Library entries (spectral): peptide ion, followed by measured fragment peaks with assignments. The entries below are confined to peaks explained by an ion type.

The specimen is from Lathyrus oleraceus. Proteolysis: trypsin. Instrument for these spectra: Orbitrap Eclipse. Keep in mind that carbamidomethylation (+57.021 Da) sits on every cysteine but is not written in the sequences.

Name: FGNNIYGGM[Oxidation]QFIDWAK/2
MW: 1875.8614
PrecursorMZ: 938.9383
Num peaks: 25
120.080 83 imm(F)
129.101 27 y(1)-H2O
147.112 38 y(1)
200.138 29 y(2)-H2O
218.149 42 y(2)
229.093 40 internal NN
286.114 22 internal GNN
319.140 42 b(3)
404.229 56 y(3)
405.188 23 a(4)
416.156 71 b(4)-NH3
433.183 92 b(4)
501.246 100 y(4)-H2O
518.272 58 a(5)
519.260 98 y(4)
529.241 34 b(5)-NH3
546.267 75 b(5)
632.341 27 y(5)
779.402 30 y(6)
1104.548 60 y(10)-CH4SO
1111.525 22 y(9)
1112.522 22 y(9) M+1
1168.541 81 y(10)
1267.611 86 y(11)-CH4SO
1331.609 91 y(11)
P(correct): 99%